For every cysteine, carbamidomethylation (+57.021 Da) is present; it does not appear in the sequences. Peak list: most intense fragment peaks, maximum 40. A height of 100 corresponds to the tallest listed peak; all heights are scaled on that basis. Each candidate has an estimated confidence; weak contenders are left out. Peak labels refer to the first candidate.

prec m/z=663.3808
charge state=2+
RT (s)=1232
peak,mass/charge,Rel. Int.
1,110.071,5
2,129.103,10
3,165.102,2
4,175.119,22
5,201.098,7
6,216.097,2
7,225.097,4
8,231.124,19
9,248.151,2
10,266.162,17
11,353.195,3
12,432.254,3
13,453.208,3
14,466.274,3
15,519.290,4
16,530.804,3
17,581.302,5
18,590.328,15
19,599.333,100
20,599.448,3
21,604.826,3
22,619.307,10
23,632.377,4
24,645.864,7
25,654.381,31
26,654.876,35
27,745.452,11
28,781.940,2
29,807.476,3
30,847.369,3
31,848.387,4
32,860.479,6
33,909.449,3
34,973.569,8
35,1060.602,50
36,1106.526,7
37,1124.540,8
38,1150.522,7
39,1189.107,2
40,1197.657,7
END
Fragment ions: 175.12 (y1), 432.25 (y3), 519.29 (y4), 632.38 (y5), 745.45 (y6), 860.48 (y7), 973.57 (y8), 1060.60 (y9), 530.80 (y9^2), 1197.66 (y10), 599.33 (y10^2), 266.16 (b2), 353.20 (b3), 466.27 (b4), 581.30 (b5), 807.48 (b7), 590.33 (y10-H2O^2), 248.15 (b2-H2O), 654.38 (prec-H2O^2), 654.88 (prec-NH3^2), 225.10 (int. HS), 453.21 (int. HSLD), 110.07 (Imm-H)
Best match: KHSLDLLSKER
Certainty: high
Modifications: none | Monoisotopic mass: 1324.7463 Da | Share of listed intensity explained: 77% | Residues the ladder does not order: K9-E10

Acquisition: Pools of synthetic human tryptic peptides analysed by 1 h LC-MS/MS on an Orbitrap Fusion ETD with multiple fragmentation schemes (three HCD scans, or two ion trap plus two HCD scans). Sample conditions: run type: standard. Fragmentation mode: HCD. The peptides are synthetic standards.